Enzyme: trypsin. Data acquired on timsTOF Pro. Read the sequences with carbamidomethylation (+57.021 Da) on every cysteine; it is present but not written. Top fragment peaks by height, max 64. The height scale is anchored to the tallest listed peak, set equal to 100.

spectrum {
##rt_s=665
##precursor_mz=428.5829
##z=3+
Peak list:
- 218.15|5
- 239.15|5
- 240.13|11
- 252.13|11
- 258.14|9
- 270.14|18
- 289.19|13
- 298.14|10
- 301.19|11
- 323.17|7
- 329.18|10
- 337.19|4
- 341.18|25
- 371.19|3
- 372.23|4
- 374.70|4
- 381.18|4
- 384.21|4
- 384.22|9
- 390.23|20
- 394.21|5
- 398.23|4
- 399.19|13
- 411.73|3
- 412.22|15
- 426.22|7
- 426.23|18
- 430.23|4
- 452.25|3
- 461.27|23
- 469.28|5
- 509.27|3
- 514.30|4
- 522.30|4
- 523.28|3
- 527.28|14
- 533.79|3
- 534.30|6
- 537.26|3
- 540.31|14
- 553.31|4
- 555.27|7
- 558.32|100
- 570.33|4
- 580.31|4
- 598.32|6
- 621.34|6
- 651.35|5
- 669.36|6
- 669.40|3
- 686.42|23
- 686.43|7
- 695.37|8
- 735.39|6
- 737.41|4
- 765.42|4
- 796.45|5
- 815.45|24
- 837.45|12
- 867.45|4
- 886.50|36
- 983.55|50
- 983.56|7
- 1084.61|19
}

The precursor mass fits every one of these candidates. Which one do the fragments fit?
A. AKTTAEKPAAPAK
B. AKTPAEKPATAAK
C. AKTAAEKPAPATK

It is B, AKTPAEKPATAAK.

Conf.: secure, 99%
Explained peaks: 218.15 y2; 289.19 y3; 390.23 y4; 461.27 y5; 558.32 y6; 686.42 y7; 815.45 y8; 886.50 y9; 983.55 y10; 1084.61 y11; 301.19 b3; 469.28 b5; 598.32 b6; 533.79 b11++; 372.23 y4-H2O; 540.31 y6-H2O; 669.40 y7-NH3; 534.30 y11-NH3++; 452.25 b5-NH3; 580.31 b6-H2O; 570.33 a6; 240.13 internal EK-H2O; 252.13 internal TPA-H2O; 258.14 internal EK; 270.14 internal TPA; 298.14 internal PAE; 329.18 internal AEK; 341.18 internal PATA; 399.19 internal TPAE; 412.22 internal PATAA; 426.23 internal PAEK; 523.28 internal PAEKP